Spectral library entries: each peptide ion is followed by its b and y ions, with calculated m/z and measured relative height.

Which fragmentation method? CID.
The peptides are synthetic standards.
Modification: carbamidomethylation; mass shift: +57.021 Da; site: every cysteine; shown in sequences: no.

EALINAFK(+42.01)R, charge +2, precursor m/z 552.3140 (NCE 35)
• 175.119 — 7 <y1>
• 201.087 — 6 <b2>
• 314.171 — 15 <b3>
• 345.224 — 15 <y2>
• 395.732 — 13 <y6 2+>
• 427.255 — 18 <b4>
• 452.274 — 17 <y7 2+>
• 487.793 — 2 <y8 2+>
• 492.293 — 39 <y3>
• 541.298 — 6 <b5>
• 563.330 — 31 <y4>
• 612.335 — 7 <b6>
• 677.373 — 100 <y5>
• 759.404 — 3 <b7>
• 790.457 — 23 <y6>
• 903.541 — 8 <y7>
• 929.509 — 6 <b8>

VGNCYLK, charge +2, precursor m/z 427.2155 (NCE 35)
• 147.113 — 15 <y1>
• 157.097 — 14 <b2>
• 260.197 — 8 <y2>
• 271.140 — 4 <b3>
• 349.171 — 12 <y5 2+>
• 377.681 — 3 <y6 2+>
• 431.171 — 2 <b4>
• 583.291 — 16 <y4>
• 594.234 — 3 <b5>
• 697.334 — 70 <y5>
• 707.318 — 14 <b6>
• 754.355 — 100 <y6>

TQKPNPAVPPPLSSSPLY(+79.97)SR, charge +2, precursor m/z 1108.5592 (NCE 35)
• 564.314 — 2 <b11 2+>
• 569.304 — 1 <b5>
• 620.856 — 3 <b12 2+>
• 690.832 — 1 <y12 2+>
• 707.888 — 3 <b14 2+>
• 715.317 — 4 <y5>
• 737.394 — 2 <b7>
• 802.349 — 2 <y6>
• 836.462 — 45 <b8>
• 889.382 — 3 <y7>
• 929.959 — 2 <y17 2+>
• 933.515 — 4 <b9>
• 976.414 — 5 <y8>
• 994.006 — 9 <y18 2+>
• 1030.568 — 1 <b10>
• 1089.498 — 2 <y9>
• 1127.621 — 1 <b11>
• 1186.550 — 8 <y10>
• 1240.705 — 3 <b12>
• 1283.603 — 6 <y11>
• 1327.737 — 2 <b13>
• 1380.656 — 100 <y12>
• 1414.769 — 1 <b14>
• 1479.724 — 3 <y13>
• 1501.801 — 2 <b15>
• 1647.814 — 3 <y15>
• 1858.910 — 3 <y17>